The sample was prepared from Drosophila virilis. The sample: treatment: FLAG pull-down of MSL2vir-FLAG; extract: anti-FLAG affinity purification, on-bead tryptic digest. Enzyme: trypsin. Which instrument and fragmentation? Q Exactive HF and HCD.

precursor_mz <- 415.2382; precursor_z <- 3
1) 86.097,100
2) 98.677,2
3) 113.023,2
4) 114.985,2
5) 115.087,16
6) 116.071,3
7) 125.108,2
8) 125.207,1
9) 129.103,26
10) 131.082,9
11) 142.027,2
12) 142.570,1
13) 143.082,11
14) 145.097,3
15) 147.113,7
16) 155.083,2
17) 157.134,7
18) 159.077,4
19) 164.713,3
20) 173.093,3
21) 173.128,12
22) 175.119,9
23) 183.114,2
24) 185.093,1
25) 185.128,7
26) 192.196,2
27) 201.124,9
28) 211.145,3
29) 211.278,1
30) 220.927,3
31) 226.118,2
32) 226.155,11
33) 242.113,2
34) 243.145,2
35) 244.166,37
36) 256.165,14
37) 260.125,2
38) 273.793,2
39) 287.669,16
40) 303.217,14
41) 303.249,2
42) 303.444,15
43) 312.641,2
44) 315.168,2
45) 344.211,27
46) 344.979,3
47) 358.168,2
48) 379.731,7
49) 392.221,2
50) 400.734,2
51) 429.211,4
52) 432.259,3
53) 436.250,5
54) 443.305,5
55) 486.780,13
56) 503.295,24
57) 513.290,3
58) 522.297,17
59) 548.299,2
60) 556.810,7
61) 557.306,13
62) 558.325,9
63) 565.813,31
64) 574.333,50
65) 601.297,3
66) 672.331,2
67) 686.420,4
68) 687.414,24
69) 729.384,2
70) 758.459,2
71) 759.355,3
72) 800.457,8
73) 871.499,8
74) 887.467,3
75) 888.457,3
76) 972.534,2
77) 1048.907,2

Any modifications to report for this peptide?
No, none to report.

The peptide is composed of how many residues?
The peptide is 12 residues long.

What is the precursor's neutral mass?
Subtract 1.00728 from the m/z and multiply the result by 3: 1242.693 Da.

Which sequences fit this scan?
LSATANKDAKPK - secure

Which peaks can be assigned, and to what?
L/I immonium = 86.10 | y(1)-H2O = 129.10 | internal-SA-CO = 131.08 | internal-AT-CO = 145.10 | y(1) = 147.11 | internal-AT-H2O = 155.08 | internal-SA = 159.08 | internal-AT = 173.09 | a(2) = 173.13 | b(2)-H2O = 183.11 | b(2) = 201.12 | y(2)-H2O = 226.16 | internal-SAT-H2O = 242.11 | internal-NK = 243.15 | y(2) = 244.17 | internal-SAT = 260.13 | internal-KDA = 315.17 | y(7)-NH3^2 = 392.22 | y(7)^2 = 400.73 | internal-ANKD = 429.21 | y(8)^2 = 436.25 | y(9)^2 = 486.78 | y(10)-H2O^2 = 513.29 | y(10)^2 = 522.30 | y(11)-H2O^2 = 556.81 | y(11)-NH3^2 = 557.31 | y(5) = 558.33 | y(11)^2 = 565.81 | y(6) = 686.42 | y(7) = 800.46 | y(8) = 871.50

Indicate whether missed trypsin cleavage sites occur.
Yes, 1: after K7.

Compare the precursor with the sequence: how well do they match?
The expected m/z is 415.2383, making the error -0.3 ppm.

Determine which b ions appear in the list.
b2.